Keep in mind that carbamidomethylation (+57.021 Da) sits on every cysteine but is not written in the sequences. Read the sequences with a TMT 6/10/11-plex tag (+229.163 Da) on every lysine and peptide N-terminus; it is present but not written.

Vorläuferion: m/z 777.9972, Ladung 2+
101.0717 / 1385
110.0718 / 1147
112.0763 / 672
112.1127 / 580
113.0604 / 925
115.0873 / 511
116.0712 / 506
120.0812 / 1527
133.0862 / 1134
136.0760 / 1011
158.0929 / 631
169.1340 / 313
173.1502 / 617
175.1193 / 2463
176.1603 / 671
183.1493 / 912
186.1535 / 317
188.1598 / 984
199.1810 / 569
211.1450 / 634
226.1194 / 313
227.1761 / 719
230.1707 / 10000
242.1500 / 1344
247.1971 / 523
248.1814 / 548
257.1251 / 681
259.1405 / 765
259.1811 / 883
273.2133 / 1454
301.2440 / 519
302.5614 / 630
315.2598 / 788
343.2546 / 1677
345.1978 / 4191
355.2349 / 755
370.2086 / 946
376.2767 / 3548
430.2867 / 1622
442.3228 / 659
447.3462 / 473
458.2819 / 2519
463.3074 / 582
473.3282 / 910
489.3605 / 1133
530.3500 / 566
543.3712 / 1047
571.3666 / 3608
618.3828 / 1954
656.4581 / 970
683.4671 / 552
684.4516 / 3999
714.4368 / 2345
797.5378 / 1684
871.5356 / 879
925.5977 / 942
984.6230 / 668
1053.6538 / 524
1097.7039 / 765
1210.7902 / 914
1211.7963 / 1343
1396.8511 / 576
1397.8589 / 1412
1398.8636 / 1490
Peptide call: DLLILQQLLTR
Match confidence: near certain
Formula: C68[13C]4H128N17[15N]O19 | Calculated mass: 1553.9708 Da | Explained intensity: 52% | Bond coverage: 8 of 10 | From protein: Nuclear pore complex protein Nup160 (Nup160, Q9Z0W3) | Protein positions: 699-709 | Species: Mus musculus
Annotation: 230.17 (whole tag) | 345.20 (b1) | 684.45 (b4) | 571.37 (b3) | 458.28 (b2) | 175.12 (y1) | 797.54 (b5) | 430.29 (a2) | 101.07 (immonium Q) | 1211.80 (y10 M+1) | 543.37 (a3) | 656.46 (a4) | 370.21 (int. LQQ) | 925.60 (b6) | 1210.79 (y10) | 871.54 (y7) | 259.14 (y2-NH3) | 1097.70 (y9) | 355.23 (int. ILQ) | 984.62 (y8) | 158.09 (y1-NH3) | 1053.65 (b7)

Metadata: The biological source of the sample is Mus musculus. Sample details: material: skeletal muscle. enzyme=trypsin. Mass spectrometer used: Q Exactive HF.